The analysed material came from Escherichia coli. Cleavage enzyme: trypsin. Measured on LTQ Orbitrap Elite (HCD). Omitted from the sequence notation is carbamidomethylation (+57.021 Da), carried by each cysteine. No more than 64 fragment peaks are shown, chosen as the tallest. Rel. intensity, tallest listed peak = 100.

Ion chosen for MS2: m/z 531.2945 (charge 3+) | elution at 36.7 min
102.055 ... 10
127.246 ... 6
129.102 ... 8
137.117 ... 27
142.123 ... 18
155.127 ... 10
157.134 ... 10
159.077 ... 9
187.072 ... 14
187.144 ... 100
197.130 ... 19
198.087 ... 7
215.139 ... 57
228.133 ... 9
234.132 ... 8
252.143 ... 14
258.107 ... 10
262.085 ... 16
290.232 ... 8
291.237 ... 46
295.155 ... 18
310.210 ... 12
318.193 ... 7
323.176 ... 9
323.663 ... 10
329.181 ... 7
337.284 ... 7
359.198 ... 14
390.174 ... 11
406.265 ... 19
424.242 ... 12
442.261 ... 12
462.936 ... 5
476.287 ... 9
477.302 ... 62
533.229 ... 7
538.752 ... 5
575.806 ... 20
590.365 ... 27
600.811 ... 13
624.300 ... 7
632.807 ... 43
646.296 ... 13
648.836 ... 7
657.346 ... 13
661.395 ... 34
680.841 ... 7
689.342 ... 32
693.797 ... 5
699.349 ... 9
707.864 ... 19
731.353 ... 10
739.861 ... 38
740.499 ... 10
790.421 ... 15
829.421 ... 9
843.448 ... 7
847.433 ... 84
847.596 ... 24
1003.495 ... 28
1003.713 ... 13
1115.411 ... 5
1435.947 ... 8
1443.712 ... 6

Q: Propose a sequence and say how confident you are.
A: ITLNM(+15.99)GVGEAIADK(+8.01)K(+8.01)
Confidence in the match: 99%

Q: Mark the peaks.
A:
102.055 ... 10 [immonium E]
127.246 ... 6 [unknown]
129.102 ... 8 [unknown]
137.117 ... 27 [y1-H2O]
142.123 ... 18 [unknown]
155.127 ... 10 [y1]
157.134 ... 10 [unknown]
159.077 ... 9 [unknown]
187.072 ... 14 [unknown]
187.144 ... 100 [a2]
197.130 ... 19 [b2-H2O]
198.087 ... 7 [unknown]
215.139 ... 57 [b2]
228.133 ... 9 [unknown]
234.132 ... 8 [unknown]
252.143 ... 14 [unknown]
258.107 ... 10 [int(GEA)]
262.085 ... 16 [unknown]
290.232 ... 8 [unknown]
291.237 ... 46 [y2]
295.155 ... 18 [unknown]
310.210 ... 12 [b3-H2O]
318.193 ... 7 [unknown]
323.176 ... 9 [int(ADK(+8.01))]
323.663 ... 10 [unknown]
329.181 ... 7 [int(TLN)]
337.284 ... 7 [unknown]
359.198 ... 14 [unknown]
390.174 ... 11 [unknown]
406.265 ... 19 [y3]
424.242 ... 12 [y8^2+]
442.261 ... 12 [b4]
462.936 ... 5 [unknown]
476.287 ... 9 [unknown]
477.302 ... 62 [y4]
533.229 ... 7 [unknown]
538.752 ... 5 [unknown]
575.806 ... 20 [y11^2+]
590.365 ... 27 [y5]
600.811 ... 13 [unknown]
624.300 ... 7 [y12-NH3^2+]
632.807 ... 43 [y12^2+]
646.296 ... 13 [unknown]
648.836 ... 7 [unknown]
657.346 ... 13 [unknown]
661.395 ... 34 [unknown]
680.841 ... 7 [y13-NH3^2+]
689.342 ... 32 [unknown]
693.797 ... 5 [unknown]
699.349 ... 9 [unknown]
707.864 ... 19 [unknown]
731.353 ... 10 [unknown]
739.861 ... 38 [unknown]
740.499 ... 10 [unknown]
790.421 ... 15 [unknown]
829.421 ... 9 [unknown]
843.448 ... 7 [unknown]
847.433 ... 84 [unknown]
847.596 ... 24 [unknown]
1003.495 ... 28 [unknown]
1003.713 ... 13 [unknown]
1115.411 ... 5 [unknown]
1435.947 ... 8 [unknown]
1443.712 ... 6 [unknown]

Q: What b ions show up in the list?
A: b2 and b4.